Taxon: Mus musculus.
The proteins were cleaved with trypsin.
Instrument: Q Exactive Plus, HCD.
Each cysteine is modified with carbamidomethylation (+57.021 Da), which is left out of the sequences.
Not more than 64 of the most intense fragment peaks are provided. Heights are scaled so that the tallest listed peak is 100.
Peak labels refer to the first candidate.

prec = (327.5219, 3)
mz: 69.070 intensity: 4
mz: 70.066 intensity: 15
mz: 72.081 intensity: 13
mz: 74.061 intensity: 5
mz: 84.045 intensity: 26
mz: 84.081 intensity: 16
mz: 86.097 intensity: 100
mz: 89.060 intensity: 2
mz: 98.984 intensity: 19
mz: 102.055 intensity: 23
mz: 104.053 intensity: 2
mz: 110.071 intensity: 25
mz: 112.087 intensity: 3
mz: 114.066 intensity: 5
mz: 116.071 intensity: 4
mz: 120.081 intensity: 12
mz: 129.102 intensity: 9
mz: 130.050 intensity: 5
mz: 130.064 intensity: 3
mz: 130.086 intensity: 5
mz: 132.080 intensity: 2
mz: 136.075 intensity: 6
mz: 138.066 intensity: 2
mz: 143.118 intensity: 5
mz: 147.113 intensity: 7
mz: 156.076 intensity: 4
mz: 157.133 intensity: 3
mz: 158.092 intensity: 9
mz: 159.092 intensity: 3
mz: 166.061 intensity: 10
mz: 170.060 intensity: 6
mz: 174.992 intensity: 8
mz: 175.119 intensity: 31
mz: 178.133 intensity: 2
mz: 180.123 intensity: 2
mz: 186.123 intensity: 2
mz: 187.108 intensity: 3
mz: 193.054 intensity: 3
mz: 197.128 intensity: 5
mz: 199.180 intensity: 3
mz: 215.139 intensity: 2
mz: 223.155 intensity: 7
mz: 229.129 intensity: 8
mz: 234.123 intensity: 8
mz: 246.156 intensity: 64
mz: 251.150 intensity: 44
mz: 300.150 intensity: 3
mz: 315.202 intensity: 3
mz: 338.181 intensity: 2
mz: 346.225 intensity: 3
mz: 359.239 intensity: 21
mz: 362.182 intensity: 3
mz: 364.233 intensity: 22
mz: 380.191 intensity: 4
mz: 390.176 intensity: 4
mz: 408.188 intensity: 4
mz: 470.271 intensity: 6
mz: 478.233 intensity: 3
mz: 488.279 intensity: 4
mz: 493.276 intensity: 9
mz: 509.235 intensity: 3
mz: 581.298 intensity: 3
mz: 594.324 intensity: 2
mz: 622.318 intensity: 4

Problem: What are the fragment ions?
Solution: immonium E-H2O (84.045), immonium L/I (86.097), immonium E (102.055), immonium H (110.071), immonium R-NH3 (112.087), y1-NH3 (158.092), y1 (175.119), y3++ (180.123), a2 (223.155), y2-NH3 (229.129), y2 (246.156), b2 (251.150), b3-H2O (346.225), y3 (359.239), int HLE-H2O (362.182), b3 (364.233), int HLE (380.191), y4-H2O (470.271), y4 (488.279), b4 (493.276), int HLEE (509.235), a5 (594.324), b5 (622.318)

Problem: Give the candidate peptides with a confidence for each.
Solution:
#1 IHLEELAR [confident]

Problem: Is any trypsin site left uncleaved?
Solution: No.

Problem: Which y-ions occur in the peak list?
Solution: y1, y2, y3 and y4.

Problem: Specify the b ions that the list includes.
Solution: b2, b3, b4 and b5.